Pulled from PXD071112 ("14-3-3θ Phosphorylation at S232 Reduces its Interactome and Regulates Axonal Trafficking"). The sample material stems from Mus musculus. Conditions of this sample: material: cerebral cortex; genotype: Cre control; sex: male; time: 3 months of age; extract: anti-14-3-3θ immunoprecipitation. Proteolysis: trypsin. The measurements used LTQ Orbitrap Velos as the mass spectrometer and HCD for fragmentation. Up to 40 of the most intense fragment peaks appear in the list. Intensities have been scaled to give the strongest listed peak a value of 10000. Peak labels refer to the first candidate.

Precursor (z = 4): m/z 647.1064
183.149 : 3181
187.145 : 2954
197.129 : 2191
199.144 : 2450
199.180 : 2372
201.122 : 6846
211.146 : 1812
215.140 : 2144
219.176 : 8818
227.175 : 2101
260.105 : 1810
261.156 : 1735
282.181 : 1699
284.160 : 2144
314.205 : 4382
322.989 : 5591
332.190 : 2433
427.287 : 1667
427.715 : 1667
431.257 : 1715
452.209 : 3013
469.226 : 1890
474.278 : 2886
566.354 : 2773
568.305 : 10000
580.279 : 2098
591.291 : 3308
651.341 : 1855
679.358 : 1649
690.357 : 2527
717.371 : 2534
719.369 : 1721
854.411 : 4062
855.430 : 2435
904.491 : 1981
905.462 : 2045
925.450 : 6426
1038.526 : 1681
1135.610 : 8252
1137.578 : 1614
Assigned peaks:
261.156: y2 +NK
332.190: y3 +A
431.257: y4 +V
591.291: y5 +C[Carbamidomethyl]
690.357: y6 +V
904.491: y8 +TI
201.122: b2 +TV
314.205: b3 +L
427.287: b4 +I
1135.610: b11-H2O
452.209: int PPAAD
Peptide call: TVLIFPPAADQVATGTVTIVC[Carbamidomethyl]VANK
Conf.: 90%
Monoisotopic mass: 2584.3935 Da; Bonds covered: 9 of 24; Termini: one end was not made by the enzyme